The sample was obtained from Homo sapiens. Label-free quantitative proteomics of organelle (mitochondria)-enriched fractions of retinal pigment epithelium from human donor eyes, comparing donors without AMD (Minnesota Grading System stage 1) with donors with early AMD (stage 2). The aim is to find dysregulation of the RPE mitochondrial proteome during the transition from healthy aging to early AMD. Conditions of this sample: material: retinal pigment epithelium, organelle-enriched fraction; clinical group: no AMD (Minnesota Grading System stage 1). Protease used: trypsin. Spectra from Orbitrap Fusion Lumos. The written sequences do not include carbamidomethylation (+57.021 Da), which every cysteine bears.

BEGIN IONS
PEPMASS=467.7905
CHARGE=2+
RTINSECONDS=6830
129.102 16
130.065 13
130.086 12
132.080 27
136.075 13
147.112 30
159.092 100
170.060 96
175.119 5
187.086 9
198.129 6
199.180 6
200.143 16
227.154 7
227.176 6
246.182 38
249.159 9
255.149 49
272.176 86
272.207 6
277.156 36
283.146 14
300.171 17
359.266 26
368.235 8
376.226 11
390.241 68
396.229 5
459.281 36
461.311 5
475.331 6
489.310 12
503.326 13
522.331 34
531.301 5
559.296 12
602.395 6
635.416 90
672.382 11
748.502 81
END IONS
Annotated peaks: 147.112 y(1)+ +K; 246.182 y(2)+ +V; 359.266 y(3)+ +L; 522.331 y(4)+ +Y; 635.416 y(5)+ +L; 748.502 y(6)+ +L; 300.171 b(2)+ +WL; 129.102 y(1)-H2O+; 130.086 y(1)-NH3+; 272.176 a(2)+; 459.281 precursor-NH3++; 199.180 int(LL-CO); 227.176 int(LL); 249.159 int(LY-CO); 277.156 int(LY); 376.226 int(YLV); 390.241 int(LLY); 489.310 int(LYLV); 503.326 int(LLYL); 136.075 imm. Y; 159.092 imm. W
Matches:
* WLLYLVK - very high
Theoretical neutral mass: 933.5688 Da | Error: -2.5 ppm | Backbone bonds with an ion: 6 of 6 | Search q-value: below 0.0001 | From protein: Integrin alpha-6 (ITGA6, P23229) | Order not fixed by the main ion series: none